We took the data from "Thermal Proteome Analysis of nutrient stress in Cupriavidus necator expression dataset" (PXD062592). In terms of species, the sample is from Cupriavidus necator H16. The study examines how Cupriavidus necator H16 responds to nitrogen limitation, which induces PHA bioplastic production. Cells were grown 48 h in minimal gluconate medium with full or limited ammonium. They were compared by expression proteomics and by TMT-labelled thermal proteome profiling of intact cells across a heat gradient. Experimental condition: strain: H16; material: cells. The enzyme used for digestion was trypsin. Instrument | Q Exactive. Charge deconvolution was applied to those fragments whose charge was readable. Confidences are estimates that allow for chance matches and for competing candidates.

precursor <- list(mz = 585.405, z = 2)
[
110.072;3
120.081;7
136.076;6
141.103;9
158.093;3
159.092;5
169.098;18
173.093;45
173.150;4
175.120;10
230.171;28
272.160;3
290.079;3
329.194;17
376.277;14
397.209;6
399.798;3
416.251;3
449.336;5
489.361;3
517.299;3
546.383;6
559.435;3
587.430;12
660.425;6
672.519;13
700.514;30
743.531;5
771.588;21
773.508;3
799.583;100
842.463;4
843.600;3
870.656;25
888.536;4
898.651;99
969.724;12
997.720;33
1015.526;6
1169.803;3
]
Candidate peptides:
1) [+229.1629]-K[+229.1629]IVVVPG (prob. 90%)
PTMs: a TMT 6/10/11-plex tag on the N-terminus and a TMT 6/10/11-plex tag on K1
Chemical formula: C50[13C]8H102N10[15N]2O12
Monoisotopic mass: 1168.7949 Da
Explained intensity: 73%
Bonds covered: 5 of 6
Protein: Leucine--tRNA ligase (leuS, Q0K707)
Residues: 1330-1336
Organism: Cupriavidus necator
Observed mass: 1168.795 Da
Identified fragments:
[
110.072;3 ?
120.081;7 ?
136.076;6 ?
141.103;9 ?
158.093;3 ?
159.092;5 ?
169.098;18 ?
173.093;45 y2
173.150;4 ?
175.120;10 ?
230.171;28 whole tag
272.160;3 y3
290.079;3 ?
329.194;17 ?
376.277;14 ?
397.209;6 ?
399.798;3 ?
416.251;3 ?
449.336;5 ?
489.361;3 ?
517.299;3 ?
546.383;6 ?
559.435;3 a1
587.430;12 b1
660.425;6 ?
672.519;13 a2
700.514;30 b2
743.531;5 ?
771.588;21 a3
773.508;3 ?
799.583;100 b3
842.463;4 ?
843.600;3 ?
870.656;25 a4
888.536;4 ?
898.651;99 b4
969.724;12 a5
997.720;33 b5
1015.526;6 ?
1169.803;3 p
]